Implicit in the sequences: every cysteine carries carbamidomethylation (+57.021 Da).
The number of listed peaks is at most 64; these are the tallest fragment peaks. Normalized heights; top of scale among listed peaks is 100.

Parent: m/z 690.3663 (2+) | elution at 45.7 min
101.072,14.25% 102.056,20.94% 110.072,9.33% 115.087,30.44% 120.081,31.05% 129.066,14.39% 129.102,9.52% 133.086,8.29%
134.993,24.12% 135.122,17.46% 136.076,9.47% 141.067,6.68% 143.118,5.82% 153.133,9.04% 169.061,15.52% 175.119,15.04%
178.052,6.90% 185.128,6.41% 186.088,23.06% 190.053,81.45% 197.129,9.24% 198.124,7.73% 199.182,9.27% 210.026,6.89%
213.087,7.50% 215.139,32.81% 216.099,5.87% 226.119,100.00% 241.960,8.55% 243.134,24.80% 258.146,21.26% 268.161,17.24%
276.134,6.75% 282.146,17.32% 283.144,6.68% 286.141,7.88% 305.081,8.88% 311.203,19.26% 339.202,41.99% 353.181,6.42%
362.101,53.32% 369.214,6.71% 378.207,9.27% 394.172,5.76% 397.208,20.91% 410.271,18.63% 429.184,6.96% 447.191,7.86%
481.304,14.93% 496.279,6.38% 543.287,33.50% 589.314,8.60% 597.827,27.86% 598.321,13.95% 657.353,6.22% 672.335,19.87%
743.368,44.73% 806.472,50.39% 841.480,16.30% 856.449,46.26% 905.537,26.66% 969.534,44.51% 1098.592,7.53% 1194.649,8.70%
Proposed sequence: ANPQLLAEFQDK(+6) 0.99
Theoretical neutral mass: 1378.7188 Da
Precursor error: -0.6 ppm
Cleavages seen: 9 of 11
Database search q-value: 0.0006
From protein: Sal-like protein 4 (Sall4, Q8BX22)
Position in protein: 442-453
Organism: Mus musculus
Observed mass: 1378.718 Da
Peak labels: 153.133 is y1+; 268.161 is y2+; 543.287 is y4+; 672.335 is y5+; 743.368 is y6+; 856.449 is y7+; 969.534 is y8+; 1194.649 is y10+; 597.827 is y10++; 186.088 is b2+; 283.144 is b3+; 135.122 is y1-H2O+; 378.207 is y3-H2O+; 589.314 is y10-NH3++; 169.061 is b2-NH3+; 394.172 is b4-NH3+; 339.202 is int PQL; 101.072 is Q immonium; 102.056 is E immonium; 120.081 is F immonium

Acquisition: Derived from Mus musculus. Conditions of this sample: material: embryonic stem cells; silac mix: Tet1 FLAG IP (light) vs empty vector IP (heavy). Protein digestion was performed with trypsin. Note that the data were acquired on LTQ Orbitrap Velos with HCD fragmentation.